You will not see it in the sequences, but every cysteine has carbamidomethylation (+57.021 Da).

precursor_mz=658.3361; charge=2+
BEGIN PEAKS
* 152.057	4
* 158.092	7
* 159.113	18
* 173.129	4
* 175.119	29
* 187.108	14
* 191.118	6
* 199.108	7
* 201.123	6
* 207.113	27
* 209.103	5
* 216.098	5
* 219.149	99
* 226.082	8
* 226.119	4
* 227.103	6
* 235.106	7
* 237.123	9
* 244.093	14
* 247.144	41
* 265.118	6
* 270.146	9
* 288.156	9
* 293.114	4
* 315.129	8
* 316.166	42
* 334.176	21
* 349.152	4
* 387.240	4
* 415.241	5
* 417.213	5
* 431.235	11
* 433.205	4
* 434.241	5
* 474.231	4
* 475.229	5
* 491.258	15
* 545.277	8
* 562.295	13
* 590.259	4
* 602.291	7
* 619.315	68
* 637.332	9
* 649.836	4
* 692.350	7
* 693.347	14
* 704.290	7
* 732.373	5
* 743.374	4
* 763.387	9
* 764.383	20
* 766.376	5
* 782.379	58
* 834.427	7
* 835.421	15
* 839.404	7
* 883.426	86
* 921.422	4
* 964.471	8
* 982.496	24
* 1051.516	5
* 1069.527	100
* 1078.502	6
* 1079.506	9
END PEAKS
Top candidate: FVSVTYGAGGTTR
P(correct): 0.99
Other possibilities: none close
Mods: none; Formula: C58H90N16O19; Calculated monoisotopic mass: 1314.6568 Da; Backbone bonds with an ion: 9 of 12; Protein match: Methylenetetrahydrofolate reductase (metF, Q5LP36); Neutral mass: 1314.658 Da
Interpreted peaks: y11 1069.53, a2 219.15, y9 883.43, y7 619.32, y8 782.38, b3-H2O 316.17, b2 247.14, y1 175.12, y10 982.50, b3 334.18, int. VS-CO 159.11, y5 491.26, int. VS 187.11, y6 562.30, int. TY-CO 237.12, int. SVT-H2O 270.15, int. SVT 288.16, y1-NH3 158.09, y7-NH3 602.29, int. TY 265.12, int. VT 201.12, y4 434.24, y4-NH3 417.21, y11-H2O 1051.52, int. GGT 216.10, y5-NH3 474.23, int. YGAG 349.15, int. VT-CO 173.13

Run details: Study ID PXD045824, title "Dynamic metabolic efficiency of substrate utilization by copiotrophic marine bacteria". Organisms in this study: Alteromonas macleodii and Ruegeria pomeroyi DSS-3. Protease: trypsin. The instrument was Orbitrap Fusion.